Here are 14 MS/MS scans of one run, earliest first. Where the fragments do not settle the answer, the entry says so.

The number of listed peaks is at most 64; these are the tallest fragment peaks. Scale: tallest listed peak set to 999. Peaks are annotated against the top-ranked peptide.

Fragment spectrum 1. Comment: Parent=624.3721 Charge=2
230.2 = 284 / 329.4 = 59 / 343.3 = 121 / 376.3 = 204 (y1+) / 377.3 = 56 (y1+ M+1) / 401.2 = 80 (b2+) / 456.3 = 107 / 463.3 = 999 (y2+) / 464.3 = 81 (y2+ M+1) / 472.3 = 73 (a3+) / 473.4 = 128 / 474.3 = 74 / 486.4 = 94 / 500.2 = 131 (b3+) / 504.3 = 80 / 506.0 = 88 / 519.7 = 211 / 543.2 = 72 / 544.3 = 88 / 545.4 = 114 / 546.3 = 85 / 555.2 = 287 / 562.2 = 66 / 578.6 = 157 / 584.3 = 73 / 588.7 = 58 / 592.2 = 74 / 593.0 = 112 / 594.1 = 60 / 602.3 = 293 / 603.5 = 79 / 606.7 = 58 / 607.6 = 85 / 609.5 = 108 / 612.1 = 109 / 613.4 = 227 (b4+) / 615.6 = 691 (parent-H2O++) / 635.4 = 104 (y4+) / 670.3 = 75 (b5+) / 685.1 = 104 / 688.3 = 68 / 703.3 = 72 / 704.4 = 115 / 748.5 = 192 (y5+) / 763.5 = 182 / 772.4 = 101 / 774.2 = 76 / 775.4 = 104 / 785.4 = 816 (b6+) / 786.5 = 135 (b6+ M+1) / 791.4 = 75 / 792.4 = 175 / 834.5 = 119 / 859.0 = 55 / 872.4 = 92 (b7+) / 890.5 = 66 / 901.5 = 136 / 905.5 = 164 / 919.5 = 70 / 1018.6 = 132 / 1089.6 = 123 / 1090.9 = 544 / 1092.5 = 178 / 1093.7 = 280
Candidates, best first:
  [TMT6plex]-GNVLGN[Deamidated]SK[TMT6plex] (99%)
Elemental formula: C48[13C]8H96N12[15N]2O17; Calculated mass: 1246.7287 Da; Protein: Golgi membrane protein 1 (GOLM1, Q8NBJ4); Residues: 225-232; Neutral mass: 1246.730 Da

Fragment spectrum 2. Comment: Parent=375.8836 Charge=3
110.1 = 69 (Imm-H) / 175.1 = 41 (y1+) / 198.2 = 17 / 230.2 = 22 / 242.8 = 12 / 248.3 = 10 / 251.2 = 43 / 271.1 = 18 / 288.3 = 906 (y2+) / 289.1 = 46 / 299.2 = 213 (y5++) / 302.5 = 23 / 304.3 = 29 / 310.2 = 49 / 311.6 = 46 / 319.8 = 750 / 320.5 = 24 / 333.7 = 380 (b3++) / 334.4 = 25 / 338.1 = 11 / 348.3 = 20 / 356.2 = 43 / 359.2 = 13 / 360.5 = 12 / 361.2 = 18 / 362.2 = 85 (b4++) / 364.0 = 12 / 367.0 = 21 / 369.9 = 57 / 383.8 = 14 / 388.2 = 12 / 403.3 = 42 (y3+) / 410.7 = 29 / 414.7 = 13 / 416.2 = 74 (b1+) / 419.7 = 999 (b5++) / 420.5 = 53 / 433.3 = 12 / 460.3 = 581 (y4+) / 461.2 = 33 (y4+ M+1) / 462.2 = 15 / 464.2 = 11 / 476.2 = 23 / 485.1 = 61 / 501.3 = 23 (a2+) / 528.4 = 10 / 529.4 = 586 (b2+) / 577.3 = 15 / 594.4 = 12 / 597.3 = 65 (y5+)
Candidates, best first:
  [TMT6plex]-WLHGDLR (99%)
Elemental formula: C49[13C]4H81N14[15N]O12; Calculated mass: 1124.6294 Da; Protein: Methanethiol oxidase (SELENBP1, Q13228); Residues: 327-333; Neutral mass: 1124.629 Da

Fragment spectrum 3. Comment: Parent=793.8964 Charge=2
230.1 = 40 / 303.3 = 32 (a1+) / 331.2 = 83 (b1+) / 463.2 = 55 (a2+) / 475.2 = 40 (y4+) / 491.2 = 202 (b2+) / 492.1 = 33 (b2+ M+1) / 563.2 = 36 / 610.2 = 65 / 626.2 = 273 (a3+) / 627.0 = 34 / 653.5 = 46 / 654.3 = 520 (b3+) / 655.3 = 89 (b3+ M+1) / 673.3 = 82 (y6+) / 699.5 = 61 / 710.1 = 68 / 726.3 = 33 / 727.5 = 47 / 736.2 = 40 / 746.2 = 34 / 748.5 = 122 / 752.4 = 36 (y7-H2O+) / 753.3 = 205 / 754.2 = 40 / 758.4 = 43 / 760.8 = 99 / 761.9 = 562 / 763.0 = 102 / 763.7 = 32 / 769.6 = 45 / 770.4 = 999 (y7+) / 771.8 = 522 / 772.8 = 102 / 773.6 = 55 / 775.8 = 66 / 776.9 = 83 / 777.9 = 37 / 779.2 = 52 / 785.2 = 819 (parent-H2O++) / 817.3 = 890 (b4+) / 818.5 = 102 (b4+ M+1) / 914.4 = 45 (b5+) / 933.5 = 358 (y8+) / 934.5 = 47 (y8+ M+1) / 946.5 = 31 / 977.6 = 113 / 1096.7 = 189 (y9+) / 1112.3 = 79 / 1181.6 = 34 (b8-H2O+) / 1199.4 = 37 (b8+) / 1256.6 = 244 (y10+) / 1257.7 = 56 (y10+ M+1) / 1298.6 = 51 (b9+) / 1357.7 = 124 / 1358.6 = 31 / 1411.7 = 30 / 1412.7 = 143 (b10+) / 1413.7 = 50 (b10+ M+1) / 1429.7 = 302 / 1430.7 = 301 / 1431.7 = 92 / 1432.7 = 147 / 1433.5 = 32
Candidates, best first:
  [TMT6plex]-TC[Carbamidomethyl]YYPPTSVNR (99%)
Elemental formula: C67[13C]4H108N17[15N]O21S; Calculated mass: 1585.7762 Da; Protein: Polymeric immunoglobulin receptor (PIGR, P01833); Residues: 39-49; Neutral mass: 1585.778 Da

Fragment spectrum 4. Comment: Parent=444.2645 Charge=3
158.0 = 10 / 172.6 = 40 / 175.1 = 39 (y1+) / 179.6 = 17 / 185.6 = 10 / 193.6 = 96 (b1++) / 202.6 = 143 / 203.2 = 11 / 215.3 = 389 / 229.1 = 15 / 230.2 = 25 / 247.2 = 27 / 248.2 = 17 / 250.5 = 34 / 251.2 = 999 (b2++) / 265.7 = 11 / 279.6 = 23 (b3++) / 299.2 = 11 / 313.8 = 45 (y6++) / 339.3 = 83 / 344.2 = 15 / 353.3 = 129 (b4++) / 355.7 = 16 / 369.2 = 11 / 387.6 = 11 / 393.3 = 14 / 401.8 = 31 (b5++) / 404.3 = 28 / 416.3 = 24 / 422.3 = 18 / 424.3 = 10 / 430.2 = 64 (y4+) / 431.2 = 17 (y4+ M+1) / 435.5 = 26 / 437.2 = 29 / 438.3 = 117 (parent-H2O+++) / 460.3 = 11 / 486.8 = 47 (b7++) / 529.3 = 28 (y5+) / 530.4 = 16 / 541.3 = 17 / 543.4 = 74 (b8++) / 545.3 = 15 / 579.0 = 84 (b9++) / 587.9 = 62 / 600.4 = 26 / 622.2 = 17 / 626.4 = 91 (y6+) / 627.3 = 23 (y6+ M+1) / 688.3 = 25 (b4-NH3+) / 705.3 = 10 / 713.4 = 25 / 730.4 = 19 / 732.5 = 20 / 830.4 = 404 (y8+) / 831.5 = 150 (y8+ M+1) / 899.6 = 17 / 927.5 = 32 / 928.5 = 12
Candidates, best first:
  [TMT6plex]-RN[Deamidated]GFPVALAR (98%)
Elemental formula: C57[13C]4H100N17[15N]O15; Calculated mass: 1329.7720 Da; Protein: Myeloperoxidase (MPO, P05164); Residues: 219-228; Neutral mass: 1329.772 Da

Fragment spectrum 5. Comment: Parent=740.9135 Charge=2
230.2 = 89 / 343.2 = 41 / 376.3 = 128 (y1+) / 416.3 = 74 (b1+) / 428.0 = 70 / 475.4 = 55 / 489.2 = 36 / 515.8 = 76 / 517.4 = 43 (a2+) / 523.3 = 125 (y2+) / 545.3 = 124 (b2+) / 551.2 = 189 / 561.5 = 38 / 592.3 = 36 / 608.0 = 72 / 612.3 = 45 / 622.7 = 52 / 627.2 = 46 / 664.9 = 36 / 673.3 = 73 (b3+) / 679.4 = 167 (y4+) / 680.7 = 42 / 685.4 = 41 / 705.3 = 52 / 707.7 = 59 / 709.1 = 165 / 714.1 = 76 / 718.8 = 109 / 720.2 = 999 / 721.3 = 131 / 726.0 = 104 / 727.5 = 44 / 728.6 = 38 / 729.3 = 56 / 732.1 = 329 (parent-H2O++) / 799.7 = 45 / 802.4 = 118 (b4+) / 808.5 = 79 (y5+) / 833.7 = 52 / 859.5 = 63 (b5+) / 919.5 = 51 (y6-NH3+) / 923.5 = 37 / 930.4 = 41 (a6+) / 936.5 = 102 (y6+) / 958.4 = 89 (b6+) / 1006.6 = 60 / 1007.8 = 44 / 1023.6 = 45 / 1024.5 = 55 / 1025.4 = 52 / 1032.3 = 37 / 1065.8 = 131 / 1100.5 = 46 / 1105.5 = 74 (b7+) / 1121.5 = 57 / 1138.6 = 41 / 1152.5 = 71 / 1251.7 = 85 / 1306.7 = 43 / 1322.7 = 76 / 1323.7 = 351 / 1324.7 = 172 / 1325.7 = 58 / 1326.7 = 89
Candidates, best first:
  [TMT6plex]-WEQEGVFK[TMT6plex] (99%)
Elemental formula: C64[13C]8H107N13[15N]2O18; Calculated mass: 1479.8128 Da; Protein: Mucin-5B (MUC5B, Q9HC84); Residues: 1579-1586; Neutral mass: 1479.812 Da

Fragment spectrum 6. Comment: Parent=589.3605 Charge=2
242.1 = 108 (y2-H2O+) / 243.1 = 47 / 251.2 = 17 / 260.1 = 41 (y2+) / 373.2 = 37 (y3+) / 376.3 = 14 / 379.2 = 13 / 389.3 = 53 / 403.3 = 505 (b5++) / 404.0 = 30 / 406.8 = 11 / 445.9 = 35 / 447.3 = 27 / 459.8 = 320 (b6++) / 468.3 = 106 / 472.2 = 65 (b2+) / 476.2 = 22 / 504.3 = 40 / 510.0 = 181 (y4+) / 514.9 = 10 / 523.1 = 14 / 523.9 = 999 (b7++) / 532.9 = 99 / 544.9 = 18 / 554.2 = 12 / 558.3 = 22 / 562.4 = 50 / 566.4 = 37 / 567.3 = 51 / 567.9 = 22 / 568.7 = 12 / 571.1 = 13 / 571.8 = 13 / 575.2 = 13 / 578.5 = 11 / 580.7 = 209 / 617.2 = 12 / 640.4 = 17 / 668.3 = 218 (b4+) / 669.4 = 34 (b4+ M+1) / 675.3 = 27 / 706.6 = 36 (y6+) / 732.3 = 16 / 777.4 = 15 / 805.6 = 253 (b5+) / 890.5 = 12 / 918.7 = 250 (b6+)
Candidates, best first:
  [TMT6plex]-LEPVHLQL (98%)
Elemental formula: C52[13C]4H93N12[15N]O14; Calculated mass: 1176.7069 Da; Protein: N-acetylmuramoyl-L-alanine amidase (PGLYRP2, Q96PD5); Residues: 346-353; Neutral mass: 1176.706 Da

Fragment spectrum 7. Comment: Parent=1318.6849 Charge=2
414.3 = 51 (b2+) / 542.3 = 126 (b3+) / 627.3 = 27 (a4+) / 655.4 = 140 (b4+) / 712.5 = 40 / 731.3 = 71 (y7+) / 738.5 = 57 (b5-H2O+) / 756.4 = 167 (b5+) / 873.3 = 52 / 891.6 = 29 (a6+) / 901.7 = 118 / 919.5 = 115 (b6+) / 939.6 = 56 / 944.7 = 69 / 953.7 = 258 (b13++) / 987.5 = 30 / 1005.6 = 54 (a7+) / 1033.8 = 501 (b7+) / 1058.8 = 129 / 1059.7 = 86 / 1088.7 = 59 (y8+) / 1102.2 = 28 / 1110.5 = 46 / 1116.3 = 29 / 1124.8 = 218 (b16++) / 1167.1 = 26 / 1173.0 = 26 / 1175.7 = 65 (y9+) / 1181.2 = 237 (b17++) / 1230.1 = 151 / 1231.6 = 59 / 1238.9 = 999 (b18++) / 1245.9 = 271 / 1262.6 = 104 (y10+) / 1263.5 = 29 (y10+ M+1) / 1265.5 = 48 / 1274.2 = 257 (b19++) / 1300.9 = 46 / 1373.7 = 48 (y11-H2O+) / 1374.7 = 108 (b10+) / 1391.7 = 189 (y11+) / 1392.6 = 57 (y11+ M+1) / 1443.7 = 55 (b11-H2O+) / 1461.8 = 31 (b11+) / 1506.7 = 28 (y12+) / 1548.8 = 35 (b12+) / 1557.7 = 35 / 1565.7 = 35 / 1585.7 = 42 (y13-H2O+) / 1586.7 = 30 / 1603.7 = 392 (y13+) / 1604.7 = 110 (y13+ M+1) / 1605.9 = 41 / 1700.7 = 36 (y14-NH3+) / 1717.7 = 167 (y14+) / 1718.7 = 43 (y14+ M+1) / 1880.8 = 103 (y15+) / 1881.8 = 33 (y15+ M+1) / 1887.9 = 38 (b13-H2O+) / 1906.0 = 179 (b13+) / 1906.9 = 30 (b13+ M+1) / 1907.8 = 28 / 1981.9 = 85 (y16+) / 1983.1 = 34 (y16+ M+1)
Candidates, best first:
  [TMT6plex]-AIQLTYNPDESSK[TMT6plex]PNMIDAA (99%)
Elemental formula: C109[13C]8H188N26[15N]2O38S; Calculated mass: 2635.3569 Da; Protein: Fibrinogen gamma chain (FGG, P02679); Residues: 89-108; Neutral mass: 2635.355 Da

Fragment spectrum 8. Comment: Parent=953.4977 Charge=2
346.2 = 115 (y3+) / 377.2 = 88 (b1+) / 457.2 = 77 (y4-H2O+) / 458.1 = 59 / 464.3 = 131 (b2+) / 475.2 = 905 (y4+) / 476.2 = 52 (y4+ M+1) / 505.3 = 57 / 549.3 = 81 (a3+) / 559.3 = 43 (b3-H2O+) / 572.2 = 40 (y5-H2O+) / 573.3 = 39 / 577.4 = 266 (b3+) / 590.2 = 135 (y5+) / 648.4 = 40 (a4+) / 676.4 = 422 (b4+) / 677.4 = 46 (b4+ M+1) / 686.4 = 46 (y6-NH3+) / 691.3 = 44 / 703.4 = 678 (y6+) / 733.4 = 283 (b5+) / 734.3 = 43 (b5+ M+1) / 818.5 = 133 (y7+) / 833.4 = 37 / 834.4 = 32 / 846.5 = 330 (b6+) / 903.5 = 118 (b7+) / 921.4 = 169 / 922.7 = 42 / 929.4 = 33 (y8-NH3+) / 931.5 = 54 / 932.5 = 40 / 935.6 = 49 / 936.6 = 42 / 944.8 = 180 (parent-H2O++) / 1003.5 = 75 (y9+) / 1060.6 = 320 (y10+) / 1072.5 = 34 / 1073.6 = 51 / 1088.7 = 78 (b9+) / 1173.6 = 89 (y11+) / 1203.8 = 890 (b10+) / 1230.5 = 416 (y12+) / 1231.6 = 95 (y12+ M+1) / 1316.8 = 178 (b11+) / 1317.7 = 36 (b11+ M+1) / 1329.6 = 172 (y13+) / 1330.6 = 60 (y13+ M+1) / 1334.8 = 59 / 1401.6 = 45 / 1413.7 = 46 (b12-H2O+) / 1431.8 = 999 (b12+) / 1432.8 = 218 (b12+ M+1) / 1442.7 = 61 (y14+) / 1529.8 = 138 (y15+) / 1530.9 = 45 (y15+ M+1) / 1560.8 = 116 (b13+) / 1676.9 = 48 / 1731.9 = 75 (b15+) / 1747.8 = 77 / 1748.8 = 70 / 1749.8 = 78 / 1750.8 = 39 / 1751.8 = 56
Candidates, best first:
  [TMT6plex]-FSLVGIGGQDLN[Deamidated]EGNR (99%)
Elemental formula: C79[13C]4H133N22[15N]O28; Calculated mass: 1904.9795 Da; Protein: Plastin-2 (LCP1, P13796); Residues: 473-488; Neutral mass: 1904.981 Da

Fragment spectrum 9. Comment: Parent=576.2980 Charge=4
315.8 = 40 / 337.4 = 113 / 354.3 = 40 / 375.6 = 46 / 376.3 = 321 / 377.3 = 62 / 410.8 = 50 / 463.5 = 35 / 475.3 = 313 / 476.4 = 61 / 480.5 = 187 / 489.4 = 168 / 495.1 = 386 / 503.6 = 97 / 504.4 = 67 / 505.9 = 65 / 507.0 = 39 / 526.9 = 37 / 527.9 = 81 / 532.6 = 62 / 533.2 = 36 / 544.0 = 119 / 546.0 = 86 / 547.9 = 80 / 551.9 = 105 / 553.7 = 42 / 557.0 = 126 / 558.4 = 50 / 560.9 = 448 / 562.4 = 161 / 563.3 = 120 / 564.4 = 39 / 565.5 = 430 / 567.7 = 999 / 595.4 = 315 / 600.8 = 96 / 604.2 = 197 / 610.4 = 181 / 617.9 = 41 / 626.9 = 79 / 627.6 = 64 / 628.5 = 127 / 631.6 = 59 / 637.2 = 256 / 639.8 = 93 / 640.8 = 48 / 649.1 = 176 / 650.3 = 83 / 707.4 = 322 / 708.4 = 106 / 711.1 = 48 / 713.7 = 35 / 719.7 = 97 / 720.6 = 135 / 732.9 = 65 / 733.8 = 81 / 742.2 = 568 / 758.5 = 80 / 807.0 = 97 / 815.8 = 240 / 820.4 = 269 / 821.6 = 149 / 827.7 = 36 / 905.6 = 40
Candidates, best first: no peptide assigned
Neutral mass: 2301.163 Da

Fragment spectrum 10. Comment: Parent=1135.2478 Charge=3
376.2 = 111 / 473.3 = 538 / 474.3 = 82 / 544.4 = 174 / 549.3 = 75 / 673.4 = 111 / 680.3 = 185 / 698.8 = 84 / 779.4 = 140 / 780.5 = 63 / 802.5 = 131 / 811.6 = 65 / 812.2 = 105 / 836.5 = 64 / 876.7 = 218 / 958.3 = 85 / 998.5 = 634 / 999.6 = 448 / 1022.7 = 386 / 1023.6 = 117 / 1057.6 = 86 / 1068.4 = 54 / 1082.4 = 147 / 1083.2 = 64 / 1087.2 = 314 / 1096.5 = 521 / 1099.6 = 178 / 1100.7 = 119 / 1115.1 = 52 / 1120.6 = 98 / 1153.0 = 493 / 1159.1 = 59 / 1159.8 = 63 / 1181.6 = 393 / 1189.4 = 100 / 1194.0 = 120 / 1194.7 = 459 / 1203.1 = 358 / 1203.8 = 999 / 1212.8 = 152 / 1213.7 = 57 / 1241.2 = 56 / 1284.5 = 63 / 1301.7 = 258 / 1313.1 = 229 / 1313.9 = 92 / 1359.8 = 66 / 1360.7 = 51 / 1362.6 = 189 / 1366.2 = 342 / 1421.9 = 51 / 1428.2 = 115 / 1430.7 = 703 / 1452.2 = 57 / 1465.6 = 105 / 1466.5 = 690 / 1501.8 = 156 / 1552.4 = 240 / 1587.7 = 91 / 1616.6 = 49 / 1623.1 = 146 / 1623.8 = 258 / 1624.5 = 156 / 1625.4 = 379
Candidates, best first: no confident match
Neutral mass: 3402.722 Da

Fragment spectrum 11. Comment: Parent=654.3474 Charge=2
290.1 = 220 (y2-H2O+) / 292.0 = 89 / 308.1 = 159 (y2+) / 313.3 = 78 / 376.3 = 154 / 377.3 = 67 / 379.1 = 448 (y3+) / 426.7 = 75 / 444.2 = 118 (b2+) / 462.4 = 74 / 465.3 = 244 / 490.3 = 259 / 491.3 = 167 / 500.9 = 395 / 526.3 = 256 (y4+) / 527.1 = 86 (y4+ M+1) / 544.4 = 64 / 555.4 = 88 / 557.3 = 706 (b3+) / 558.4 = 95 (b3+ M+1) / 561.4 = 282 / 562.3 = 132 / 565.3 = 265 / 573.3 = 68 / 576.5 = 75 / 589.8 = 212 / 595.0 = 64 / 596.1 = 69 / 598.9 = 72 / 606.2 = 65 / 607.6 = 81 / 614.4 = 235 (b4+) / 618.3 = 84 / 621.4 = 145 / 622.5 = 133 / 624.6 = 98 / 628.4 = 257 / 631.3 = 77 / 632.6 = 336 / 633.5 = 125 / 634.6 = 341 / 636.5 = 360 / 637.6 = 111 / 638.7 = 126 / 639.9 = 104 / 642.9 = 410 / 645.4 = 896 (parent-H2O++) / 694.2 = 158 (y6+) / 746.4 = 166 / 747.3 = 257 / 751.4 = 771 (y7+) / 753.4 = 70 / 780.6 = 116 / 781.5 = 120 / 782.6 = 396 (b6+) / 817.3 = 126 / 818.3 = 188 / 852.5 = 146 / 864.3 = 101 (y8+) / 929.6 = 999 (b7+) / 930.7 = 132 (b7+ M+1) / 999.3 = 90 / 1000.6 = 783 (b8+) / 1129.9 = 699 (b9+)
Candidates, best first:
  [TMT6plex]-TLLGPAFAEC[Carbamidomethyl] (99%)
Elemental formula: C56[13C]4H95N12[15N]O17S; Calculated mass: 1306.6794 Da; Protein: Mucin-5B (MUC5B, Q9HC84); Residues: 265-274; Neutral mass: 1306.680 Da

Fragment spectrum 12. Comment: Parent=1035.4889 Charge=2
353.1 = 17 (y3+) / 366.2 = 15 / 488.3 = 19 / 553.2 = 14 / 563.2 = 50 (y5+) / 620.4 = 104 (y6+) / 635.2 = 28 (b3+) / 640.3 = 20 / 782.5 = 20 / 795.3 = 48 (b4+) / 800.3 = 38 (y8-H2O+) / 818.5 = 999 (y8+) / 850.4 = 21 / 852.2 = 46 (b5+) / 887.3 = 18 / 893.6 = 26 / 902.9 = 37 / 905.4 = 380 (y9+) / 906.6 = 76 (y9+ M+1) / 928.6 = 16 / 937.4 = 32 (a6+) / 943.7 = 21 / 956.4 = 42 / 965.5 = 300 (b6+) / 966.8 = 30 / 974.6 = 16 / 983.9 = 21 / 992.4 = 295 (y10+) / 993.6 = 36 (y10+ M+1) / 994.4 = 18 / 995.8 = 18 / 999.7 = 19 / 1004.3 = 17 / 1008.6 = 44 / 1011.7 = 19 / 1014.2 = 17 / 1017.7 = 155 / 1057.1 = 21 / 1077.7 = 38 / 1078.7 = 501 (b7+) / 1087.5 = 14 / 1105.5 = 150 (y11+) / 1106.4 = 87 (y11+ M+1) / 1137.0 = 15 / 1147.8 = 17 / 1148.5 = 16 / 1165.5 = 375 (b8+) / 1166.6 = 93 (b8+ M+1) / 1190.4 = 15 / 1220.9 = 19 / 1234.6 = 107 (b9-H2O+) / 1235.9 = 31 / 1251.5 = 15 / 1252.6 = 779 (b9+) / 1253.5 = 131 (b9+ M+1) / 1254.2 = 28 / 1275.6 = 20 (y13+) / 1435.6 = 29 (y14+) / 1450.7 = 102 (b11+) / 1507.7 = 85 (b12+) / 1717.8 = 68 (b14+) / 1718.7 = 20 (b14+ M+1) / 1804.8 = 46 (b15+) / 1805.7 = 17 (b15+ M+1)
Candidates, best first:
  [TMT6plex]-EEFC[Carbamidomethyl]GLLSSPTGPLSSC[Carbamidomethyl] (99%)
Elemental formula: C85[13C]4H141N20[15N]O31S2; Calculated mass: 2068.9648 Da; Protein: IgGFc-binding protein (FCGBP, Q9Y6R7); Neutral mass: 2068.963 Da

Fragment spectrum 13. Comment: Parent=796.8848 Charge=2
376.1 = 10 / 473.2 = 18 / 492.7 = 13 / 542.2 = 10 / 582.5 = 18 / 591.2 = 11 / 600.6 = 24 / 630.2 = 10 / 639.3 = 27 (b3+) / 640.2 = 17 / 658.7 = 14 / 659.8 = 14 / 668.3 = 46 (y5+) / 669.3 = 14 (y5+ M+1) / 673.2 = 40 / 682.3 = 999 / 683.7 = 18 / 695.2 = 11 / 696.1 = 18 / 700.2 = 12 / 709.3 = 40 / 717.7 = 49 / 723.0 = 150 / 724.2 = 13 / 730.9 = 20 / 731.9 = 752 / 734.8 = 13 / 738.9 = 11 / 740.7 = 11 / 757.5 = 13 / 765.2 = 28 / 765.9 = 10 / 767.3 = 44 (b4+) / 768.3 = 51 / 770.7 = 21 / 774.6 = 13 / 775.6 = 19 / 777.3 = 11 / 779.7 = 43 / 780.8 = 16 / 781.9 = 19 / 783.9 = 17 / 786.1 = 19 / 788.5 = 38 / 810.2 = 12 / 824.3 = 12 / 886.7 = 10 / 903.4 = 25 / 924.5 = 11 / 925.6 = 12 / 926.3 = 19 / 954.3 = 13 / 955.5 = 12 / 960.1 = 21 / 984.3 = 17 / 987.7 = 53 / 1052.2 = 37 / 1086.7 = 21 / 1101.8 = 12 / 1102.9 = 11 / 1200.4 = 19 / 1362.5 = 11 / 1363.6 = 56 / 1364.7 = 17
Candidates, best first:
  [TMT6plex]-FDFQGTC[Carbamidomethyl]NYVL (70%)
  other (30%)
Neutral mass: 1591.755 Da

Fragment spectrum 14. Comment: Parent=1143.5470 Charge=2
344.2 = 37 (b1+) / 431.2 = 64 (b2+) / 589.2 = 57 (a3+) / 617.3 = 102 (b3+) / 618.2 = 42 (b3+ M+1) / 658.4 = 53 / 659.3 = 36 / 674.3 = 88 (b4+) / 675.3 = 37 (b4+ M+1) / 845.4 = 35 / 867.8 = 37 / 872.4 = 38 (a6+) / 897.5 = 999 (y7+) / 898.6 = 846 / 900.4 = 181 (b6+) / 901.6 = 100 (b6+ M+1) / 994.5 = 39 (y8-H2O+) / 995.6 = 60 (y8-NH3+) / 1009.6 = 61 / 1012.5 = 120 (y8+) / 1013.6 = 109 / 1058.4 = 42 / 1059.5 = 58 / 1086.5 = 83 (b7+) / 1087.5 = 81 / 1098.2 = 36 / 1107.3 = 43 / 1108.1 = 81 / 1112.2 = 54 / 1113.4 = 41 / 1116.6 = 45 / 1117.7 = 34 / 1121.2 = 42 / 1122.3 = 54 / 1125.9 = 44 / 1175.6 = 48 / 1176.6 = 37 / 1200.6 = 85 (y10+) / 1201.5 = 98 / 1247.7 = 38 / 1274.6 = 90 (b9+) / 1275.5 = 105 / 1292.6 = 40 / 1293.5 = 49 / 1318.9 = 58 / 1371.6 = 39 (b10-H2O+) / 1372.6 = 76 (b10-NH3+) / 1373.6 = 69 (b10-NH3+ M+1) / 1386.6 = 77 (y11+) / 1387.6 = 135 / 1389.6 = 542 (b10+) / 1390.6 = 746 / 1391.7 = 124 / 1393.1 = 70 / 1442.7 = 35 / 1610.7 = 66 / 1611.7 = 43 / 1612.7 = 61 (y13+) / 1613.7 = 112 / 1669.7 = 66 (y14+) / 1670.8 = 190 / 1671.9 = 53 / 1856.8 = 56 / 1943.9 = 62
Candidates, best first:
  [TMT6plex]-NSWGPQ[Deamidated]WGMN[Deamidated]GYFLIER (95%)
Elemental formula: C103[13C]4H149N24[15N]O29S; Calculated mass: 2285.0778 Da; Protein: Pro-cathepsin H (CTSH, P09668); Residues: 301-317; Neutral mass: 2285.079 Da

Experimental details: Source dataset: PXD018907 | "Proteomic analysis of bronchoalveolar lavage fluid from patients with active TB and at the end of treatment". The sample derives from Homo sapiens. Exploratory study of the host proteome in bronchoalveolar lavage fluid supernatant from tuberculosis patients, comparing active pretreatment TB cases with clinically cured patients at the end of standard 6-month therapy (one of whom later relapsed). All ten patient samples were multiplexed in a single TMT 10-plex set and fractionated into 10 fractions before LC-MS. Experimental condition: material: bronchoalveolar lavage fluid supernatant; mixed groups: active TB pretreatment and end of treatment in one TMT set; extract: albumin and IgG depleted, C18 StageTip fractionated peptides; fraction: fraction 5. The proteins had been digested by trypsin. Tandem mass spectra were obtained on Orbitrap Fusion Lumos by means of CID fragmentation. The fragment scans are low resolution (about ±0.5 m/z).